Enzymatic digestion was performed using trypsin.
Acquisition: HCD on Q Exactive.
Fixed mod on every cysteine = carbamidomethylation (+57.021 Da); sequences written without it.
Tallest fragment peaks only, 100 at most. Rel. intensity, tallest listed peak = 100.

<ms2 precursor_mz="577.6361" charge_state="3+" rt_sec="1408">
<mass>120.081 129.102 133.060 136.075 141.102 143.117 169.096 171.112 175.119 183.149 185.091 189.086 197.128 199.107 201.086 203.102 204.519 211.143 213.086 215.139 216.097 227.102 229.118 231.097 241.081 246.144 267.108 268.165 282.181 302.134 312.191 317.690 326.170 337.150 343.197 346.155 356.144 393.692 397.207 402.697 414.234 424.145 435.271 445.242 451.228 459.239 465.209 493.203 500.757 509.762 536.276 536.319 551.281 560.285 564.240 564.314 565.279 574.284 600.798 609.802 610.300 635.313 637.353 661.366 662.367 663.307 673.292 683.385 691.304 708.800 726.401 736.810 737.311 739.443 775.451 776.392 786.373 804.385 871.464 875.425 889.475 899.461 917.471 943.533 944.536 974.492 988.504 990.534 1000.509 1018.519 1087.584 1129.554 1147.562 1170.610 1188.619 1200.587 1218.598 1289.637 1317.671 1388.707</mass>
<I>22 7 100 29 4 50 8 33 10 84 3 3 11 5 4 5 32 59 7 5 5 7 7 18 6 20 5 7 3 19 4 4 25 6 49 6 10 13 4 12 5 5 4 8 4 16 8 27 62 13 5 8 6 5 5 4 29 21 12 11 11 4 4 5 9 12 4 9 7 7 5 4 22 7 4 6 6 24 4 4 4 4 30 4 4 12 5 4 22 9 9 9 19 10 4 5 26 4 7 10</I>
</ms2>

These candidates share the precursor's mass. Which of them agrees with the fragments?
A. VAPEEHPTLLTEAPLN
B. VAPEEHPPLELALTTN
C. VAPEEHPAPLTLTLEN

Candidate A. b and y ions matched: 13 for A, 5 for B and 5 for C.

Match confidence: 99%
Fragment matches: 133.060 [y1], 246.144 [y2], 343.197 [y3], 414.234 [y4], 171.112 [b2], 268.165 [b3], 397.207 [b4], 663.307 [b6], 974.492 [b9], 1087.584 [b10], 1188.619 [b11], 1317.671 [b12], 1388.707 [b13], 229.118 [y2-NH3], 326.170 [y3-NH3], 1170.610 [b11-H2O], 143.117 [a2], 635.313 [a6], 282.181 [internal APL], 302.134 [internal TEA], 312.191 [internal PTL], 356.144 [internal PEE], 465.209 [internal EHPT], 493.203 [internal PEEH], 691.304 [internal PEEHPT]